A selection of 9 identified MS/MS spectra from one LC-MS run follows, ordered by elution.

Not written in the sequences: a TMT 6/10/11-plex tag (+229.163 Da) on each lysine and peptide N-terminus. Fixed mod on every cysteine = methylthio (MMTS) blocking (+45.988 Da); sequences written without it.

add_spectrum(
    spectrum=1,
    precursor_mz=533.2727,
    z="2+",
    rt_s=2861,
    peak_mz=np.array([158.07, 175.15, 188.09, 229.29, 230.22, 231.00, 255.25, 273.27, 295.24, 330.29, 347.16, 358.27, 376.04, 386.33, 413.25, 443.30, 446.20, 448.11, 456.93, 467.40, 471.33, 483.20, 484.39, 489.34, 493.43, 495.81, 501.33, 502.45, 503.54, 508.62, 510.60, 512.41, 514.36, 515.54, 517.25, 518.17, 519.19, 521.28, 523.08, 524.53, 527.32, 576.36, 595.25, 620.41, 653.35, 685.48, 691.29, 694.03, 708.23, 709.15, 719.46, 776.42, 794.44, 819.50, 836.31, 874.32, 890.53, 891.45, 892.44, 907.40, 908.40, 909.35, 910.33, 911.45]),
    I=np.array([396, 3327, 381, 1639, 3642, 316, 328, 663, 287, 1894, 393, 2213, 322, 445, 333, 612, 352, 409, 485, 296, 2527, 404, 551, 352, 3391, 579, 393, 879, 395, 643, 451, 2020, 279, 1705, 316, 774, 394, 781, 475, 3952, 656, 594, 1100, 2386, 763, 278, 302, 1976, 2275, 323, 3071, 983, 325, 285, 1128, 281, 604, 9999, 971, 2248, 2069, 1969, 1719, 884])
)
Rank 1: QICVGDR (99%)
Peak assignments: 175.15 y1; 347.16 y3; 446.20 y4; 595.25 y5; 708.23 y6; 358.27 b1; 471.33 b2; 620.41 b3; 719.46 b4; 776.42 b5; 891.45 b6; 158.07 y1-NH3; 691.29 y6-NH3; 330.29 a1; 443.30 a2; 524.53 parent-H2O++; 709.15 y6 isotope; 892.44 b6 isotope

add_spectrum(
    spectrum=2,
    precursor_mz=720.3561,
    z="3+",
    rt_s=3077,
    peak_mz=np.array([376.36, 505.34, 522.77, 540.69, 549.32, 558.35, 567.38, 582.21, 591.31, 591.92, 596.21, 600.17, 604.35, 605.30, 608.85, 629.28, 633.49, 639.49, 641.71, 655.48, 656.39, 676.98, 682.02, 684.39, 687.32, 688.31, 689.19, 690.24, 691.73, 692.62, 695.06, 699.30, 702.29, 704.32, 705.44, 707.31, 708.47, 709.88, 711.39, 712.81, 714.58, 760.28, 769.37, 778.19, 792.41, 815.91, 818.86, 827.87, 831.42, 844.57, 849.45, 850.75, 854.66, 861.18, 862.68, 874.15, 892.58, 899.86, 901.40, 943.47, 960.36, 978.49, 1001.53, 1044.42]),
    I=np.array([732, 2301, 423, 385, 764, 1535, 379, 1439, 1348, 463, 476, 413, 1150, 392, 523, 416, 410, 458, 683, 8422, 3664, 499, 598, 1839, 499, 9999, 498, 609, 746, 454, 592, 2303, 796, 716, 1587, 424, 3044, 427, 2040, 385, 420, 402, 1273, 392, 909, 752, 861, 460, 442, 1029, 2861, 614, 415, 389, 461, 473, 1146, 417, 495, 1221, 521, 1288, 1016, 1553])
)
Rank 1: SYSCQVTHEGSTVEK (99%)
Peak assignments: 376.36 y1; 505.34 y2; 604.35 y3; 705.44 y4; 792.41 y5; 849.45 y6; 978.49 y7; 558.35 y8++; 567.38 b3; 943.47 b6; 1044.42 b7; 591.31 b8++; 655.48 b9++; 684.39 b10++; 827.87 b13++; 892.58 b14++; 582.21 b8-H2O++; 769.37 b12-H2O++; 818.86 b13-H2O++; 688.31 a4 or y4-NH3; 605.30 y3 isotope

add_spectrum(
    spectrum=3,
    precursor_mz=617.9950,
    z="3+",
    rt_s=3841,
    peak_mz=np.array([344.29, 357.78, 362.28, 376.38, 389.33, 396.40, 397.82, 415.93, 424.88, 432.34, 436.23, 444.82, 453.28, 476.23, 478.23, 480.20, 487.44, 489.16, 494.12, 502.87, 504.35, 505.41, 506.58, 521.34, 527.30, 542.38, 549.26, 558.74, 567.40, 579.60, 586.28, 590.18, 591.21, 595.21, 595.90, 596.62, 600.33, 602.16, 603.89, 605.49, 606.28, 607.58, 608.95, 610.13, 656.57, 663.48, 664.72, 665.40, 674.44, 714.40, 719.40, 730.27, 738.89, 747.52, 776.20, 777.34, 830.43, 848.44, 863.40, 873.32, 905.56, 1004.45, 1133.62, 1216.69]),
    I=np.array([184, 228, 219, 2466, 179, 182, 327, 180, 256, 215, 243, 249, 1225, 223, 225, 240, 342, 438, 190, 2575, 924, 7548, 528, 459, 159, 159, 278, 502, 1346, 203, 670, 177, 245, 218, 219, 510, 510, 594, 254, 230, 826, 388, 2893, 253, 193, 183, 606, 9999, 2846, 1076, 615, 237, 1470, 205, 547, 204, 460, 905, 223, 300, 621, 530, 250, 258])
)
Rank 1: CVANNQVETLEK (99%)
Peak assignments: 376.38 y1; 505.41 y2; 719.40 y4; 848.44 y5; 478.23 b2; 549.26 b3; 905.56 b6; 453.28 b6++; 1004.45 b7; 502.87 b7++; 1133.62 b8; 567.40 b8++; 674.44 b10++; 738.89 b11++; 600.33 y3-H2O; 830.43 y5-H2O; 608.95 b9-H2O++; 665.40 b10-H2O++; 521.34 a3; 506.58 y2 isotope

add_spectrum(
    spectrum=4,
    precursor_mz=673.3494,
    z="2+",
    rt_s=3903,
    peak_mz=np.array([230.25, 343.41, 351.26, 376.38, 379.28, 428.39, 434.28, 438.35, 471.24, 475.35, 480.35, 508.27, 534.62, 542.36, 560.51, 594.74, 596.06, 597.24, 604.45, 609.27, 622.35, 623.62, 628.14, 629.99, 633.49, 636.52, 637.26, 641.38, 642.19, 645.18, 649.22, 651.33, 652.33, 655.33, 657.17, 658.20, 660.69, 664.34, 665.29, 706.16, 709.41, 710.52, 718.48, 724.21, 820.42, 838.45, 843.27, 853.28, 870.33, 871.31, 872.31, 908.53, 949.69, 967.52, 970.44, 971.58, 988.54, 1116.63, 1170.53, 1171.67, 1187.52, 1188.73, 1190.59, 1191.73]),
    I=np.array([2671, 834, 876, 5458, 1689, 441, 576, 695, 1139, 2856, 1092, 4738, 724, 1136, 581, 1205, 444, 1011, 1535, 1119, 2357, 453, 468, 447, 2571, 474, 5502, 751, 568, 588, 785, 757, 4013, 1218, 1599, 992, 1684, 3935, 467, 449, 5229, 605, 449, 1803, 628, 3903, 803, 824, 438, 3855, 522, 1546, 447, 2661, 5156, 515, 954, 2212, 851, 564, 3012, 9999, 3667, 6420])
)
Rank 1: CEESFVK (99%)
Peak assignments: 376.38 y1; 475.35 y2; 622.35 y3; 709.41 y4; 838.45 y5; 967.52 y6; 379.28 b1; 508.27 b2; 637.26 b3; 724.21 b4; 871.31 b5; 970.44 b6; 604.45 y3-H2O; 820.42 y5-H2O; 706.16 b4-H2O; 853.28 b5-H2O; 351.26 a1; 480.35 a2; 609.27 a3; 664.34 parent-H2O++; 710.52 y4 isotope; 872.31 b5 isotope; 971.58 b6 isotope

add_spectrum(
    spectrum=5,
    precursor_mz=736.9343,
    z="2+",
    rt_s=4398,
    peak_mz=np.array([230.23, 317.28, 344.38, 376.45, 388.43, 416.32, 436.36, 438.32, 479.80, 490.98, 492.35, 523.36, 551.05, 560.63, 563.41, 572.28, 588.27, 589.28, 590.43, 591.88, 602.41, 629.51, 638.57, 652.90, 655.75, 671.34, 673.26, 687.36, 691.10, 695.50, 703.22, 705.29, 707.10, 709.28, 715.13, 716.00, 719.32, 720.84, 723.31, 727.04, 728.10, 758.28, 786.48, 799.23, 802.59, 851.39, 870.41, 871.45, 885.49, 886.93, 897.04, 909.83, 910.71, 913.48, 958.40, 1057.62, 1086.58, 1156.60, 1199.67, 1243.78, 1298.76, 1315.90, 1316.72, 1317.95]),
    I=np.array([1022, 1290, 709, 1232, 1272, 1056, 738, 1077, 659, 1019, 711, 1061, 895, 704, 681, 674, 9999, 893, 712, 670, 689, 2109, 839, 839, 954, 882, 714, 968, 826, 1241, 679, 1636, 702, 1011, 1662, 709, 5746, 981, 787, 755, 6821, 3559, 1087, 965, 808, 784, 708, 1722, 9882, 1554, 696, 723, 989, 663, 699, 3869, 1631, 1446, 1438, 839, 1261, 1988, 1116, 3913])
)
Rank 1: SVGDVALSQIVR (99%)
Peak assignments: 602.41 y5; 786.48 y7; 885.49 y8; 1057.62 y10; 1156.60 y11; 317.28 b1; 416.32 b2; 588.27 b4; 687.36 b5; 758.28 b6; 871.45 b7; 958.40 b8; 1086.58 b9; 1199.67 b10; 1298.76 b11; 728.10 parent-H2O++; 589.28 b4 isotope

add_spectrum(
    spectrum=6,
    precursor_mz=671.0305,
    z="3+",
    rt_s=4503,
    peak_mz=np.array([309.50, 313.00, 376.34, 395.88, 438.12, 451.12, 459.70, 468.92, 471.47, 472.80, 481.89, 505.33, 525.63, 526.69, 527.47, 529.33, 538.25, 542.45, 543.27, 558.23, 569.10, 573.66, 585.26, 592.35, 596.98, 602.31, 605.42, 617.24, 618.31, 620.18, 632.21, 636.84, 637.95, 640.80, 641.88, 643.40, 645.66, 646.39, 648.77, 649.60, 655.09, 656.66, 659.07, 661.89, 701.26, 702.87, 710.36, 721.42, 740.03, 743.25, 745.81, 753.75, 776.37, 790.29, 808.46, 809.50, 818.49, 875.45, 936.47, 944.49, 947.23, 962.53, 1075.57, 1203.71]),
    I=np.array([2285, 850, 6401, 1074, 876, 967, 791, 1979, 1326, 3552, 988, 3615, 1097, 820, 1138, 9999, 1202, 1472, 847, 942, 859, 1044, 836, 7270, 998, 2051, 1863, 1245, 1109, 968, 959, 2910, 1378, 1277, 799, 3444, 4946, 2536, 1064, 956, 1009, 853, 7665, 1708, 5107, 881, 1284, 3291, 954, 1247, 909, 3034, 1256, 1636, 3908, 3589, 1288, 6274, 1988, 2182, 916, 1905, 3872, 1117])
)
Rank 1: NFGDLVSIQSESEK (99%)
Peak assignments: 376.34 y1; 505.33 y2; 592.35 y3; 721.42 y4; 808.46 y5; 936.47 y6; 468.92 y6++; 525.63 y7++; 569.10 y8++; 776.37 b5; 875.45 b6; 962.53 b7; 481.89 b7++; 1075.57 b8; 538.25 b8++; 1203.71 b9; 602.31 b9++; 645.66 b10++; 710.36 b11++; 753.75 b12++; 818.49 b13++; 459.70 y6-H2O++; 944.49 b7-H2O; 472.80 b7-H2O++; 529.33 b8-H2O++; 636.84 b10-H2O++

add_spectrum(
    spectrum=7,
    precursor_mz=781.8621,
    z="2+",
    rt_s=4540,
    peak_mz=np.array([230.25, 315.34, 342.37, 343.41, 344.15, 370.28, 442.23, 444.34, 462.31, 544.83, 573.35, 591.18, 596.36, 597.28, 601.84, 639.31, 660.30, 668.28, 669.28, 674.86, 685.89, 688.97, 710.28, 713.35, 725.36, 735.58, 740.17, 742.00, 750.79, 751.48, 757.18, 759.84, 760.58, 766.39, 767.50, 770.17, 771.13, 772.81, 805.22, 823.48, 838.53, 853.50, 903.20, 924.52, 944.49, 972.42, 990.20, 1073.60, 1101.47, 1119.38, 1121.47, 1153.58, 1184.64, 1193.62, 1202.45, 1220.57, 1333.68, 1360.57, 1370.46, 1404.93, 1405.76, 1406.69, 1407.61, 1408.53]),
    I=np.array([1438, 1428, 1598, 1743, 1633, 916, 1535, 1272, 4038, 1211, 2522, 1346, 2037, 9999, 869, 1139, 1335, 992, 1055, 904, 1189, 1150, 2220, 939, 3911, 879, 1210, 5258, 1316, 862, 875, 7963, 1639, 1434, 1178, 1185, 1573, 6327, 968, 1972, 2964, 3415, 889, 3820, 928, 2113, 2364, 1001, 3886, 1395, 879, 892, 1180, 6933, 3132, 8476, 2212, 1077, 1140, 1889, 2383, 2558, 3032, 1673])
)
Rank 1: LTESYCETWR (99%)
Peak assignments: 462.31 y3; 591.18 y4; 740.17 y5; 903.20 y6; 990.20 y7; 1119.38 y8; 1220.57 y9; 343.41 b1; 444.34 b2; 573.35 b3; 660.30 b4; 823.48 b5; 972.42 b6; 1101.47 b7; 1202.45 b8; 344.15 y2-NH3; 1184.64 b8-H2O; 1370.46 b9-H2O; 315.34 a1; 772.81 parent-H2O++

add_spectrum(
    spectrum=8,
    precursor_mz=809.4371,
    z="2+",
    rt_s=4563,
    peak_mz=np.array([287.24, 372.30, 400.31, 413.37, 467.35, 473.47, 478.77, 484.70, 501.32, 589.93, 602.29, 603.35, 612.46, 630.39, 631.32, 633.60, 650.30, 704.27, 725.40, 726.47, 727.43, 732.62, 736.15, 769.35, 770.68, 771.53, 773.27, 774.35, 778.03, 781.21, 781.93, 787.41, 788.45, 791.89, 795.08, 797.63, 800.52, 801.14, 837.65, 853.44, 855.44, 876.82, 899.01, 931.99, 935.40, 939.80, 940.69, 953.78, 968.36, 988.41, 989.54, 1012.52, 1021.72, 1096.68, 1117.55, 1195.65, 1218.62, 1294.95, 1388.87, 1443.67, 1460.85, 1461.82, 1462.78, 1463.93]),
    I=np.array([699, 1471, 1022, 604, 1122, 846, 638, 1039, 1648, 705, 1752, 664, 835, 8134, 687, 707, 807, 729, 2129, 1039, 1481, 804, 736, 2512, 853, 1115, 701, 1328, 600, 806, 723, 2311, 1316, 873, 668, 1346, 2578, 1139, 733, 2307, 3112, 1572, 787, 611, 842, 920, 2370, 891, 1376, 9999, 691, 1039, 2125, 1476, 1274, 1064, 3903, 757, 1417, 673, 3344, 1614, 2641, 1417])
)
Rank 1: GLTEPQIQVVCR (99%)
Peak assignments: 650.30 y5; 988.41 y8; 1117.55 y9; 1218.62 y10; 287.24 b1; 400.31 b2; 501.32 b3; 630.39 b4; 727.43 b5; 855.44 b6; 1096.68 b8; 1195.65 b9; 1294.95 b10; 1443.67 b11; 612.46 b4-H2O; 372.30 a2; 473.47 a3; 602.29 a4; 800.52 parent-H2O++; 631.32 b4 isotope; 989.54 y8 isotope

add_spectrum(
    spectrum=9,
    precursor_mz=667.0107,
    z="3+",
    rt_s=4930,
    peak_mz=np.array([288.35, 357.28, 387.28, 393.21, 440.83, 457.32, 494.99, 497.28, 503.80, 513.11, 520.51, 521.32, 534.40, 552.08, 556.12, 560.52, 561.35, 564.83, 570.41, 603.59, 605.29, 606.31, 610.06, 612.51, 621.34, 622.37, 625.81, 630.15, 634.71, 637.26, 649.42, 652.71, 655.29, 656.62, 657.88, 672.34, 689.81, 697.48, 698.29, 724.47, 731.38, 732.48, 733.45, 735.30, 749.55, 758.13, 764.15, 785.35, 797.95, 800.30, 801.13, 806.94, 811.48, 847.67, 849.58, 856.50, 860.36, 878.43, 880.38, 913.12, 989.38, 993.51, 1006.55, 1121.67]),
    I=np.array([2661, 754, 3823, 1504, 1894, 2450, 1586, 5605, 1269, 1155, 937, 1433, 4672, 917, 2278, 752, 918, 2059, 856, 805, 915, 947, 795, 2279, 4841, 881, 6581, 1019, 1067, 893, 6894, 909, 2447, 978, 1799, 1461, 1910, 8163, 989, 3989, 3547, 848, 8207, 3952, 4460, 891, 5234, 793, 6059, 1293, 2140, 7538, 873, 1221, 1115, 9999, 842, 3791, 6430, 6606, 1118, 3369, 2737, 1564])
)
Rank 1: VTATECIQEQSFVIR (99%)
Peak assignments: 288.35 y2; 387.28 y3; 534.40 y4; 621.34 y5; 749.55 y6; 878.43 y7; 1006.55 y8; 503.80 y8++; 560.52 y9++; 634.71 y10++; 785.35 y13++; 731.38 b5; 880.38 b6; 993.51 b7; 497.28 b7++; 1121.67 b8; 561.35 b8++; 625.81 b9++; 689.81 b10++; 733.45 b11++; 806.94 b12++; 856.50 b13++; 913.12 b14++; 724.47 b11-H2O++; 797.95 b12-H2O++; 622.37 y5 isotope; 732.48 b5 isotope

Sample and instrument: This one is from Homo sapiens. Enzyme used for proteolysis: trypsin. Instrument = Orbitrap Fusion Lumos; fragmentation = CID. MS2 resolution: low (0.5 m/z tolerance).